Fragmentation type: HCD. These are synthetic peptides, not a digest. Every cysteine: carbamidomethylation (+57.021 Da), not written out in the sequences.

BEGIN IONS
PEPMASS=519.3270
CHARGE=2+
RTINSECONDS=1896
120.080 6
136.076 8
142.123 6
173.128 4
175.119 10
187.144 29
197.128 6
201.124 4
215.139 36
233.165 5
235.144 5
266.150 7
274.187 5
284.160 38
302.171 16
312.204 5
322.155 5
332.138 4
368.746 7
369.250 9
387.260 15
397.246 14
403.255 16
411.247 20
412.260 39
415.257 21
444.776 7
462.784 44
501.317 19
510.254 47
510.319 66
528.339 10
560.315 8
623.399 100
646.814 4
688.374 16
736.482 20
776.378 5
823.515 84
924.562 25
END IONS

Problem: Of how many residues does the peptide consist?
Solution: Residue count: 9.

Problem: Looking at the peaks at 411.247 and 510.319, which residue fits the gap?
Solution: The peaks are 99.072 apart, matching valine (V) with residue mass 99.068.

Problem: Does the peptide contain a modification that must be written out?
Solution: No.

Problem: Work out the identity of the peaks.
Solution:
m/z 175.119: y1
m/z 274.187: y2
m/z 411.247: y3
m/z 510.319: y4
m/z 623.399: y5
m/z 312.204: y5^2+
m/z 736.482: y6
m/z 368.746: y6^2+
m/z 823.515: y7
m/z 412.260: y7^2+
m/z 924.562: y8
m/z 462.784: y8^2+
m/z 215.139: b2
m/z 302.171: b3
m/z 415.257: b4
m/z 528.339: b5
m/z 403.255: y7-H2O^2+
m/z 197.128: b2-H2O
m/z 284.160: b3-H2O
m/z 397.246: b4-H2O
m/z 187.144: a2
m/z 387.260: a4
m/z 173.128: SL-CO internal
m/z 201.124: SL internal

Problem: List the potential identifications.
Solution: ITSLIVHVR
Conf.: 99%

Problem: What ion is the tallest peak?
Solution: Peak at m/z 623.399, assigned y5: the last 5 residues (IVHVR), charge 1+.

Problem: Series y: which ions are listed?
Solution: y1, y2, y3, y4, y5, y6, y7 and y8.

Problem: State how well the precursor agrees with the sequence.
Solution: We calculate m/z 519.3269, so the error is +0.1 ppm.